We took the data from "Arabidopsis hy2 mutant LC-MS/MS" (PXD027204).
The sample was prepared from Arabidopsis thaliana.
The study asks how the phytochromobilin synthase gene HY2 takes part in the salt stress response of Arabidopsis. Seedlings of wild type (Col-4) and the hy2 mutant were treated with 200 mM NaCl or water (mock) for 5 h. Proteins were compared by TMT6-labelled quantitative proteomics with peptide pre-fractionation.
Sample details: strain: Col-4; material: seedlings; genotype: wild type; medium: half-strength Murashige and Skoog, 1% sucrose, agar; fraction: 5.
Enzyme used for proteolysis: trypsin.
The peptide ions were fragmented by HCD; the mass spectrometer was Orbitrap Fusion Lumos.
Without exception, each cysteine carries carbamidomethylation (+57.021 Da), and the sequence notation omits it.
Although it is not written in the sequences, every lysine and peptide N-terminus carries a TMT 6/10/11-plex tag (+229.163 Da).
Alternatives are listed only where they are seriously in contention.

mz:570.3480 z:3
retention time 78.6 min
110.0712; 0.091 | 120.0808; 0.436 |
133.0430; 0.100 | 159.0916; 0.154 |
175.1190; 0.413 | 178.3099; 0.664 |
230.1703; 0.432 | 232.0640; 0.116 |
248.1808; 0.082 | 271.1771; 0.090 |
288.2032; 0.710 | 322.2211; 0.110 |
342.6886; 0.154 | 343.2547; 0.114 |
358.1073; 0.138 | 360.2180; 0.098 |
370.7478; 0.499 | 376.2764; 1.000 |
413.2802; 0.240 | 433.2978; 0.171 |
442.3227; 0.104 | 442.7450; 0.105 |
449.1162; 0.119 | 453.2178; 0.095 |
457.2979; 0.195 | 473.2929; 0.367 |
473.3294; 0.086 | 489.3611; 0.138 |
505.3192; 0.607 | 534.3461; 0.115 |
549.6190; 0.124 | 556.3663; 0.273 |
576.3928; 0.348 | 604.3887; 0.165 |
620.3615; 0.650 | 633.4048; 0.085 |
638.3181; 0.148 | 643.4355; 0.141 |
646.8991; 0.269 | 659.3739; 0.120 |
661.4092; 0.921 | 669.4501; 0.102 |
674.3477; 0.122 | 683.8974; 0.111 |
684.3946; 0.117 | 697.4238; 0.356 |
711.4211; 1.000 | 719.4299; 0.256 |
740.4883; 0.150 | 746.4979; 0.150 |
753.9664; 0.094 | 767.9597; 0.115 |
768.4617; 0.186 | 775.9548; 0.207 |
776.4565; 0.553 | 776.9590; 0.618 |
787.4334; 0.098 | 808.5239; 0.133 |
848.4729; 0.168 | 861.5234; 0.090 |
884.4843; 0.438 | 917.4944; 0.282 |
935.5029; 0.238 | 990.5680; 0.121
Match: LNVLRPQLEELR
Probability correct: 0.99
Molecular formula: C73[13C]4H134N21[15N]O21
Calculated mass: 1708.0198 Da
Precursor error: +1.4 ppm
Share of listed intensity explained: 32%
Cleavages seen: 10 of 11
Observed mass: 1708.022 Da
Order taken from the database: L8-E9
Ions assigned: b10^2 = 711.4211, y2 = 288.2032, y7 = 884.4843, tag ion = 230.1703, y1 = 175.1190, b3 = 556.3663, b9^2 = 646.8991, b5^2 = 413.2802, b2 = 457.2979, b11^2+i = 768.4617, b5-NH3 = 808.5239, y5 = 659.3739, y11^2+i = 684.3946, b11^2 = 767.9597, b1 = 343.2547, y11^2 = 683.8974, y7^2 = 442.7450, b4 = 669.4501, y6 = 787.4334, y2-NH3 = 271.1771